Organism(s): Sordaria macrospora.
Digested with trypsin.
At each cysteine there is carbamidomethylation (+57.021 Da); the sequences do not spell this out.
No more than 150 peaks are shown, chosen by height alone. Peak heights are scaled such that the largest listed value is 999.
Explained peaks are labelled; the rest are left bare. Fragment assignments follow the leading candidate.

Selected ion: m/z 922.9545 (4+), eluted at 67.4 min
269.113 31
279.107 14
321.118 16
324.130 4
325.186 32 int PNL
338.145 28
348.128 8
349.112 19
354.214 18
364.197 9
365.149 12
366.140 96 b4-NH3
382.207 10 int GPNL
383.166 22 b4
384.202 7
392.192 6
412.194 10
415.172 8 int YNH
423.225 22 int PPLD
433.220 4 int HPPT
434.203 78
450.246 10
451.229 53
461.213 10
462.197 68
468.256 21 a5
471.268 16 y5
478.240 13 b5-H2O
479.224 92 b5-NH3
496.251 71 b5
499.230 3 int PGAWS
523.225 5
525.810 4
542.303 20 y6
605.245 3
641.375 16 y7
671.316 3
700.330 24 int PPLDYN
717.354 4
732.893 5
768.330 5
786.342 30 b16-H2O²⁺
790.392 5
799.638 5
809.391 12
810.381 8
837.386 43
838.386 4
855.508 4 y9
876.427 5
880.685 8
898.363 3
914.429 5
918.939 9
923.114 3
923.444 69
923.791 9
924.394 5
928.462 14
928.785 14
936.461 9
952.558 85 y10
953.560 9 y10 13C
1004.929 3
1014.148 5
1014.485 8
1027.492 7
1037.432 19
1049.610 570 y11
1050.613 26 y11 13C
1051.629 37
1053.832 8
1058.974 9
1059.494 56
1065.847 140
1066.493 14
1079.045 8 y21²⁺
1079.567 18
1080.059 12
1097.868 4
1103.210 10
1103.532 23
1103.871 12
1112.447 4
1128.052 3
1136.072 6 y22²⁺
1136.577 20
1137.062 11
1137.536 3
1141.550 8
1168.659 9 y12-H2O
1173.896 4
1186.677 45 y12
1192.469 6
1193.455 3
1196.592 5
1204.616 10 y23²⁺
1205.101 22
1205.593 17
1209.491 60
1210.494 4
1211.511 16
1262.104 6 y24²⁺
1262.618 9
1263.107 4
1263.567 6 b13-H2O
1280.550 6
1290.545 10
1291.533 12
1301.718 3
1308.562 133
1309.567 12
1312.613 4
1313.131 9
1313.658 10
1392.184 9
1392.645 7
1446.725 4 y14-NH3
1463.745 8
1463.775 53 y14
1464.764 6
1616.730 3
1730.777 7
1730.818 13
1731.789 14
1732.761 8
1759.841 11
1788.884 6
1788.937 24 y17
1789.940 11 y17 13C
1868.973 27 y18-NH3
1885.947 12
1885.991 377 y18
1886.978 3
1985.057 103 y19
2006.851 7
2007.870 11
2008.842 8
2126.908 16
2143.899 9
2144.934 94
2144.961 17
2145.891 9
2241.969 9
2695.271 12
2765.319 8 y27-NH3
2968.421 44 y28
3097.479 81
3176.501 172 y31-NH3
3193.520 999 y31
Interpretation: NGPNLPGAWSATDHNGDVPPLDYNHPPTIVAPAGAR
How sure: 90%
Also possible: nothing close
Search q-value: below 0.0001
Protein's organism: Sordaria macrospora